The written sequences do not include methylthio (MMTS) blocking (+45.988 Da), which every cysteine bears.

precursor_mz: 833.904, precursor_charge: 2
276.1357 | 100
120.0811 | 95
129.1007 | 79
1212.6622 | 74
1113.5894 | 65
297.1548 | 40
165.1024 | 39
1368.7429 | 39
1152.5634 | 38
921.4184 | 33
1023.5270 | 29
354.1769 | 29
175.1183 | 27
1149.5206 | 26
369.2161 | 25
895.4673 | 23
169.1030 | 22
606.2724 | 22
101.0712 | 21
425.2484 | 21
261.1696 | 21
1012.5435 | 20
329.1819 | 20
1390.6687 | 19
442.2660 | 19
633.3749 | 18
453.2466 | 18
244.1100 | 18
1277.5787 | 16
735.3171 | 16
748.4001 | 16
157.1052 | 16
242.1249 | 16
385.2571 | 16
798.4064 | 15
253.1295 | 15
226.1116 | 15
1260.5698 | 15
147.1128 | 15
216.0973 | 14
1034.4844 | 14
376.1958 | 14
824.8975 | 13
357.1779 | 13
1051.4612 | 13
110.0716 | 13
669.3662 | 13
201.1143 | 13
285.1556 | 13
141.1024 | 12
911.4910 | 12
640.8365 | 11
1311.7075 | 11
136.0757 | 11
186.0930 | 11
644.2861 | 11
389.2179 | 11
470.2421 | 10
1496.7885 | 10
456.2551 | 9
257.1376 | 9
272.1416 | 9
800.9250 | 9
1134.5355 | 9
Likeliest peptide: GVDDKEQFDFTPLR
Certainty: 0.95
Alternative assignments: none in contention
PTMs: none | Molecular formula: C74H111N19O25 | Calculated mass: 1665.7999 Da | Share of listed intensity explained: 27% | Bonds covered: 8 of 13 | Precursor neutral mass: 1665.793 Da | Order not fixed by the main ion series: G1-D4, F10-T11, P12-L13
Fragment annotation:
* 101.0712 = imm. Q
* 120.0811 = imm. F
* 129.1007 = a2
* 175.1183 = y1
* 385.2571 = y3
* 633.3749 = y5
* 640.8365 = y10++
* 644.2861 = b6
* 748.4001 = y6
* 824.8975 = parent-H2O++
* 895.4673 = y7
* 1023.5270 = y8
* 1152.5634 = y9
Likely also present: FQIQDISVETEDNK [z=2] - y1 147.1128, b2 276.1357, b3 389.2179, y5 606.2724, y6 735.3171, y8 921.4184, y10 1149.5206, y11 1277.5787, y12 1390.6687

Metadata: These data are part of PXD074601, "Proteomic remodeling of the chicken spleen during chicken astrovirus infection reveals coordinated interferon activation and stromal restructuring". Sample source (organism): Gallus gallus. Experimental condition: strain: specific-pathogen-free White Leghorn; material: spleen; time: 4 days post-infection. Proteolysis was carried out with trypsin. Data acquired on Q Exactive.